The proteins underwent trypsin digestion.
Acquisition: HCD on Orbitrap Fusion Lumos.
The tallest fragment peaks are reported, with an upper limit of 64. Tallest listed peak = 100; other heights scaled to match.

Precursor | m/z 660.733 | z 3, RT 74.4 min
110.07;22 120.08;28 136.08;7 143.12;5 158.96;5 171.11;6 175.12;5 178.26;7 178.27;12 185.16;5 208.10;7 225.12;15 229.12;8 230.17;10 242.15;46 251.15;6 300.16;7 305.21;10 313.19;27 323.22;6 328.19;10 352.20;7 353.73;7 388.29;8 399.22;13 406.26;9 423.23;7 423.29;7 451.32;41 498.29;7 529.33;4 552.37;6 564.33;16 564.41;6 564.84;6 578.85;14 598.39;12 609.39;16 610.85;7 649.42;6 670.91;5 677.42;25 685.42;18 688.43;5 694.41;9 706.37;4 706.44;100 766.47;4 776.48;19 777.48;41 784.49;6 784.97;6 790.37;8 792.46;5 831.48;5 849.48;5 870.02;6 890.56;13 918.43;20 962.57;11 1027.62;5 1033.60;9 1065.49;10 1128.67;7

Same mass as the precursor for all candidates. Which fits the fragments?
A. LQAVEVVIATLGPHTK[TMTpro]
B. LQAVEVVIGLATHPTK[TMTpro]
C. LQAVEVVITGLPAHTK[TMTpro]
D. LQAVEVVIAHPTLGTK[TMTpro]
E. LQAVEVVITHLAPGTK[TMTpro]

E; LQAVEVVITHLAPGTK[TMTpro]. The b and y ion matches total 10 for A, 10 for B, 10 for C, 11 for D and 15 for E.

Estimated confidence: secure, 99%
Matched peaks:
- 110.07: immonium H
- 143.12: int. AV-CO
- 171.11: int. AV
- 225.12: b2-NH3
- 229.12: int. VE
- 242.15: b2
- 251.15: int. HL
- 300.16: int. AVE
- 305.21: whole tag
- 313.19: b3
- 328.19: int. VEV
- 352.20: int. ITH
- 353.73: y4^2
- 399.22: int. AVEV
- 423.23: int. THLA
- 451.32: y1
- 552.37: y2
- 564.84: y8^2
- 609.39: y3
- 670.91: y10^2
- 688.43: y4-H2O
- 706.44: y4
- 777.48: y5
- 784.97: y12^2
- 870.02: y14^2
- 890.56: y6
- 1027.62: y7
- 1128.67: y8